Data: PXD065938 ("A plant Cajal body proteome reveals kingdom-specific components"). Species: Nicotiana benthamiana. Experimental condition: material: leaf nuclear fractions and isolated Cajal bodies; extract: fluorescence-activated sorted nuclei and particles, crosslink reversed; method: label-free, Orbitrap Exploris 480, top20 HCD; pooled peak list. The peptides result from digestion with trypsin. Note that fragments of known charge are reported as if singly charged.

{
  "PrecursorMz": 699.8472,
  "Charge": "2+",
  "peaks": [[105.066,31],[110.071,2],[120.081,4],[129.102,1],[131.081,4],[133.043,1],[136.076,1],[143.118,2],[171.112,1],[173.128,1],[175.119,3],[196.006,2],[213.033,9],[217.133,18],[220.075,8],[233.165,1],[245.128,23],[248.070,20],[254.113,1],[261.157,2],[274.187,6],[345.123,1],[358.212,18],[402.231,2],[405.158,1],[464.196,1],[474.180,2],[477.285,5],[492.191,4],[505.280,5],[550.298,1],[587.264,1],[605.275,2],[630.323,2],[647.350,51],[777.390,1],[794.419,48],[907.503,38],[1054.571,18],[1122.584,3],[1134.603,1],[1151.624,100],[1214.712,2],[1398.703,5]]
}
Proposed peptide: SC[Carbamidomethyl]PFLFPFEVR
Confidence: 99%
Other contenders: none found
Modifications: carbamidomethylation on C2 | Calculated monoisotopic mass: 1397.6802 Da | Mass error: -0.2 ppm | Order not shown by the fragments: S1-C2, F8-E9
Identified fragments: 120.081 -> imm(F), 133.043 -> imm(C(cam)), 175.119 -> y1, 217.133 -> int(PF-CO), 220.075 -> a2, 233.165 -> int(FL-CO), 245.128 -> int(PF), 248.070 -> b2, 261.157 -> int(FL), 274.187 -> y2, 345.123 -> b3, 358.212 -> int(PFL), 405.158 -> int(C[Carbamidomethyl]PF), 464.196 -> a4, 474.180 -> b4-H2O, 492.191 -> b4, 505.280 -> int(PFLF), 550.298 -> y4, 587.264 -> b5-H2O, 605.275 -> b5, 630.323 -> y5-NH3, 647.350 -> y5, 777.390 -> y6-NH3, 794.419 -> y6, 907.503 -> y7, 1054.571 -> y8, 1134.603 -> y9-NH3, 1151.624 -> y9